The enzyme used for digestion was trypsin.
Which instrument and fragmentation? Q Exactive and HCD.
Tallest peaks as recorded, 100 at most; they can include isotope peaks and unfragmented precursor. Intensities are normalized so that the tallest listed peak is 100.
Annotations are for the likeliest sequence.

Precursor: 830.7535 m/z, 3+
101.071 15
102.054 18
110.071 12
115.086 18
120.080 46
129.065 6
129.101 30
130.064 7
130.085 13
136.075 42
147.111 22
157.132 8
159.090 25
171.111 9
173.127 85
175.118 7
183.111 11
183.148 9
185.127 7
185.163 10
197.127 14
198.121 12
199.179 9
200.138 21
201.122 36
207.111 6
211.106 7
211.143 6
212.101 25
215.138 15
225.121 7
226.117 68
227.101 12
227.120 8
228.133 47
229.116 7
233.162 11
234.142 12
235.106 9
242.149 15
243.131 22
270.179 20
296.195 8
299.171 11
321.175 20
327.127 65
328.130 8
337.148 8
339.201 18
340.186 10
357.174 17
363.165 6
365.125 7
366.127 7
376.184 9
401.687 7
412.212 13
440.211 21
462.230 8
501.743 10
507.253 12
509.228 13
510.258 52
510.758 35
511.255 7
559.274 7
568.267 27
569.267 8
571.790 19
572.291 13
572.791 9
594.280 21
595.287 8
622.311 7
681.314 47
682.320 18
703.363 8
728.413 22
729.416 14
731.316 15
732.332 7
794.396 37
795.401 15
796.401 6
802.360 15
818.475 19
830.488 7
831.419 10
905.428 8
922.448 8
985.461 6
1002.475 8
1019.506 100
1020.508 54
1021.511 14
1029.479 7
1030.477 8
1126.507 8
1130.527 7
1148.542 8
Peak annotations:
immonium Q	101.07
immonium E	102.05
y1-H2O	129.10
y1-NH3	130.09
immonium Y	136.08
y1	147.11
int. AL-CO	157.13
immonium W	159.09
a2	173.13
b2-H2O	183.11
int. LP-CO	183.15
int. AL	185.13
int. PQ-CO	198.12
int. LN-CO	200.14
b2	201.12
int. YA-CO	207.11
int. LP	211.14
int. PN	212.10
int. LE-CO	215.14
int. LE-H2O	225.12
int. PQ	226.12
int. EP	227.10
int. PQ 13C	227.12
int. LN	228.13
int. DI	229.12
y2	234.14
int. YA	235.11
int. IQ	242.15
int. LE	243.13
a3	270.18
int. ALN	299.17
y3	321.18
int. PND	327.13
int. PND 13C	328.13
int. PQI	339.20
int. LEP	340.19
int. DIQ	357.17
int. QYA	363.17
b4	412.21
int. LPND	440.21
int. YALN	462.23
y9-NH3²⁺	501.74
y4	507.25
b5-H2O	509.23
y9²⁺	510.26
y9²⁺ 13C	510.76
y9²⁺ 13C2	511.26
int. PNDIQ	568.27
int. PNDIQ 13C	569.27
y5	594.28
y5 13C	595.29
b6-H2O	622.31
y6	681.31
y6 13C	682.32
y7	794.40
y7 13C	795.40
y7 13C2	796.40
y8-NH3	905.43
y8	922.45
b9-NH3	985.46
b9	1002.48
y9	1019.51
y9 13C	1020.51
y9 13C2	1021.51
y10-H2O	1130.53
y10	1148.54
Assignment: SLPNDIQYALNLEPQISSWSSK
Assignment confidence: 99%
Runners-up: none in contention
Formula: C111H172N28O37
Monoisotopic mass: 2489.2438 Da
Share of listed intensity explained: 78%
Backbone bonds with an ion: 13 of 21
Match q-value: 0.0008
Neutral mass: 2489.239 Da
Residues whose order the peaks leave open: S1-L2, P3-N4, D5-A9, L10-L12